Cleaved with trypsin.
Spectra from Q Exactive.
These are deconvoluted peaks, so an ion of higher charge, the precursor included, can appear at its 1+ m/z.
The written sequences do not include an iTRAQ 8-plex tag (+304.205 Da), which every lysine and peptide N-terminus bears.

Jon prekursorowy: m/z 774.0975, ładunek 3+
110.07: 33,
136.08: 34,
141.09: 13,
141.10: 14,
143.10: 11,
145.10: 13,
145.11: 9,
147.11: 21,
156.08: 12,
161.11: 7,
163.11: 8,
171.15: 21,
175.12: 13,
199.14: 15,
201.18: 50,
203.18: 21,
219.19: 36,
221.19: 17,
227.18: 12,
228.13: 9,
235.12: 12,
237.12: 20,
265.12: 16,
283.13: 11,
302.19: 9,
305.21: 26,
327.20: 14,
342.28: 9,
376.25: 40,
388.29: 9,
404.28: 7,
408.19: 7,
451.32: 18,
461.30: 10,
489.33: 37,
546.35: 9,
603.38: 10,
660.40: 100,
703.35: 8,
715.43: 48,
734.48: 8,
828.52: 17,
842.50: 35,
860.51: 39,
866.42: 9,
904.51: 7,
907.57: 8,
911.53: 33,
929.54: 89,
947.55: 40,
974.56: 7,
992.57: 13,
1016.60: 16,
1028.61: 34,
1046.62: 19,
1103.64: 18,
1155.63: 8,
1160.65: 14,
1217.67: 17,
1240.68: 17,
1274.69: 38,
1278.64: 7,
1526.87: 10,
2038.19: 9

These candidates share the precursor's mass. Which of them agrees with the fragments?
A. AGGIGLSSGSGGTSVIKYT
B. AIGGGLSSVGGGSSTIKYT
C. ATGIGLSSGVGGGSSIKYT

It is B, AIGGGLSSVGGGSSTIKYT. b and y ion matches: 9 for A, 17 for B and 5 for C.

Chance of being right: 99%
Marked peaks:
136.08: Y immonium
228.13: internal IGG
265.12: y2-H2O
283.13: y2
305.21: intact tag
376.25: b1
489.33: b2
546.35: b3
603.38: b4
660.40: b5
715.43: y3
734.48: internal STIK
828.52: y4
842.50: b7-H2O
860.51: b7
929.54: b8-H2O
947.55: b8
1016.60: y6
1028.61: b9-H2O
1046.62: b9
1103.64: b10
1160.65: b11
1217.67: b12
1274.69: y10
2038.19: b17